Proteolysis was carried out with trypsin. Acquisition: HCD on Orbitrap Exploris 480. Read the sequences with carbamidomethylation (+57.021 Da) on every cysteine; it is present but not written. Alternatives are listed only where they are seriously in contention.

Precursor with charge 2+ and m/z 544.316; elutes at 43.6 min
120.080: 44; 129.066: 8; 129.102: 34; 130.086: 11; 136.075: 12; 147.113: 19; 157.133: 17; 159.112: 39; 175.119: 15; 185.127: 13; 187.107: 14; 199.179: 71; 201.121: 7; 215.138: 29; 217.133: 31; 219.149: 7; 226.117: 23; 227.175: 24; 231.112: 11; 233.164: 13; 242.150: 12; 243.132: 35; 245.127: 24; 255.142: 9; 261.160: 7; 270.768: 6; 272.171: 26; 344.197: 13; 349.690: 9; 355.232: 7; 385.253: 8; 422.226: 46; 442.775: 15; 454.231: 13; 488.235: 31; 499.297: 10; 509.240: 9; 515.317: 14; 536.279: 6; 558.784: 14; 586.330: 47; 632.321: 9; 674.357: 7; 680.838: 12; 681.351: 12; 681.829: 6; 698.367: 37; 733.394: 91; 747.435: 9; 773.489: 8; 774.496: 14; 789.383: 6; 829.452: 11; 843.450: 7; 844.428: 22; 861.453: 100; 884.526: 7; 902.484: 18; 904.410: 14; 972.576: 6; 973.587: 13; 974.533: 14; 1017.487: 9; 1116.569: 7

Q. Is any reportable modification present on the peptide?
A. Negative.

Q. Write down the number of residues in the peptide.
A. 9 amino acid residues.

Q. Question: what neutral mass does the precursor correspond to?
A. Mass (neutral) 1086.617 Da, computed as (m/z − 1.00728) × 2.

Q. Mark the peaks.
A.
175.119,y1+ +R
272.171,y2+ +P
385.253,y3+ +L
499.297,y4+ +N
586.330,y5+ +S
733.394,y6+ +F
861.453,y7+ +Q
974.533,y8+ +L
227.175,b2+ +LL
355.232,b3+ +Q
255.142,y2-NH3+
843.450,y7-H2O+
844.428,y7-NH3+
422.226,y7-H2O++
199.179,a2+
242.150,internal LQ
120.080,imm. F

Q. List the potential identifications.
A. LLQFSNLPR
P(correct): 99%

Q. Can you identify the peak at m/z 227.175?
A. The ion b2+ accounts for m/z 227.175: the first 2 residues (LL), charge 1+.